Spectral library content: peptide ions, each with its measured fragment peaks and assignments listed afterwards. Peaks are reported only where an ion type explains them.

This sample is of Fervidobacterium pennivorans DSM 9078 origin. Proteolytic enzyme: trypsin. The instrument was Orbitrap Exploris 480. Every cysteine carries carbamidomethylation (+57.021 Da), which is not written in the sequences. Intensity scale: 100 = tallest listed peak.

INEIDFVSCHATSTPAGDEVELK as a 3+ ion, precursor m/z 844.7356
120.081 12 imm F
129.102 23 y1-H2O
130.086 10 y1-NH3
147.113 24 y1
200.139 17 a2
211.107 30 b2-NH3
216.098 13 int(NE-CO)
226.082 10 int(NE-H2O)
228.134 100 b2
244.093 49 int(NE)
260.197 36 y2
263.103 10 int(DF)
329.181 8 a3
340.150 27 b3-NH3
341.146 14 int(PAGD)
357.176 94 b3
371.229 12 y3-H2O
389.240 16 y3
470.188 10 int(PAGDE)
472.205 9 int(NEID)
479.247 20 y9²⁺
488.307 13 y4
569.257 9 int(PAGDEV)
617.350 18 y5
727.857 10 y14²⁺
789.398 21 y7
851.389 19 y16²⁺
860.433 14 y8
957.487 97 y9
974.456 20 y18²⁺
1023.461 8 y19-NH3²⁺
1031.976 40 y19²⁺
1058.535 18 y10
1088.503 27 y20²⁺
1144.031 7 y21-H2O²⁺
1145.562 29 y11
1153.040 17 y21²⁺
1201.543 8 y22-NH3²⁺
1210.054 13 y22²⁺
1246.615 39 y12
1317.651 29 y13
1454.712 13 y14
1701.778 12 y16
Match probability: 99%

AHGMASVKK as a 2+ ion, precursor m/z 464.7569
129.103 65 y1-H2O
130.087 36 y1-NH3
147.113 100 y1
181.109 4 a2
209.104 12 b2
275.208 3 y2
429.236 4 y8²⁺
468.198 2 b5
720.408 9 y7
Match probability: 95%

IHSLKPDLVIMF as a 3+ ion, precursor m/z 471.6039
120.081 100 imm F
166.086 75 y1
185.165 5 int(LV-CO)
213.087 6 int(PD)
213.159 3 int(LV)
223.156 4 a2
225.097 2 int(HS)
251.150 28 b2
297.127 4 y2
320.169 2 b3-H2O
326.172 7 int(PDL)
338.183 8 b3
387.218 3 b7-H2O²⁺
396.224 6 b7²⁺
425.236 6 int(PDLV)
433.255 3 b4-H2O
443.760 2 b8-H2O²⁺
451.266 4 b4
452.767 11 b8²⁺
454.263 2 int(LKPD)
466.277 2 int(HSLK)
493.295 3 b9-H2O²⁺
502.300 10 b9²⁺
538.326 2 int(PDLVI)
579.362 5 b5
773.431 3 b7-H2O
791.436 5 b7
904.521 9 b8
1003.592 20 b9
1116.682 3 b10
Match probability: 99%